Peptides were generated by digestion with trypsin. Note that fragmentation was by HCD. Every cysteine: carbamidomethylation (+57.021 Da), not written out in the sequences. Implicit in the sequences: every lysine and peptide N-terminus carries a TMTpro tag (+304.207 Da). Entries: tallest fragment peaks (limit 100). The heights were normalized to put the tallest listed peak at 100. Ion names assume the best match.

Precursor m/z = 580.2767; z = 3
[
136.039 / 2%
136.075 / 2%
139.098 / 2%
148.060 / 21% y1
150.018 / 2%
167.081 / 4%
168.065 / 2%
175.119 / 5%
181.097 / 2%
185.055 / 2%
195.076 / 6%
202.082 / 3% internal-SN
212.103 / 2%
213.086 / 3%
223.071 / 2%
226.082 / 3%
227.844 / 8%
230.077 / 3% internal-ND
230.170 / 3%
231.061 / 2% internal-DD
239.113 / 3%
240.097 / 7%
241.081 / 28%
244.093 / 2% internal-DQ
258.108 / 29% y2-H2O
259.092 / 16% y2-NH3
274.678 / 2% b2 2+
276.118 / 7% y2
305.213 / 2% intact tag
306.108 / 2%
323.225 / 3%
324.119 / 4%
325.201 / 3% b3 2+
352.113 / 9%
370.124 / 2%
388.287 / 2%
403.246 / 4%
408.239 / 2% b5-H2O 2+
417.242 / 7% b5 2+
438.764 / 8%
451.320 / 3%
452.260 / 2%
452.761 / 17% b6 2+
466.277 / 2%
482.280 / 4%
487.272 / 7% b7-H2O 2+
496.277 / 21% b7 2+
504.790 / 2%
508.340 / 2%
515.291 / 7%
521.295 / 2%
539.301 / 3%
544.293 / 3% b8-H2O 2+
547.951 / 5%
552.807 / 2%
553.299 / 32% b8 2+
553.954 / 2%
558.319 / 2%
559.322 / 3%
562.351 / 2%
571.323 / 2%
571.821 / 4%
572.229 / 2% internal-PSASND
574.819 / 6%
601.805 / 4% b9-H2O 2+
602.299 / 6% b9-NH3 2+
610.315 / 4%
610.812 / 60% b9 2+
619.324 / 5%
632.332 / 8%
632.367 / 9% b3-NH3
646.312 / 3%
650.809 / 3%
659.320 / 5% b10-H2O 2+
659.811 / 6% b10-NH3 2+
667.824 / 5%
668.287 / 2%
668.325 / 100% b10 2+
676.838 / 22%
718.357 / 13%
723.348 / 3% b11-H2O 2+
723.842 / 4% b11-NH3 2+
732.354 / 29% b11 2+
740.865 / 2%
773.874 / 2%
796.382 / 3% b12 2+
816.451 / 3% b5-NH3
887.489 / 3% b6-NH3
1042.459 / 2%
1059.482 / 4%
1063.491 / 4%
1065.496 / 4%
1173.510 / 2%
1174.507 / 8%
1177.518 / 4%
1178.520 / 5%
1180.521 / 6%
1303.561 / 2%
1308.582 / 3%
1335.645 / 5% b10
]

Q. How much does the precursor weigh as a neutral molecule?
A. 1737.808 Da, from (m/z − 1.00728) × 3.

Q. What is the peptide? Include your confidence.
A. SRTPSASNDDQQE
ID confidence: high

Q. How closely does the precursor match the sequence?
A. The calculated m/z comes out at 580.2770, for an error of -0.4 ppm.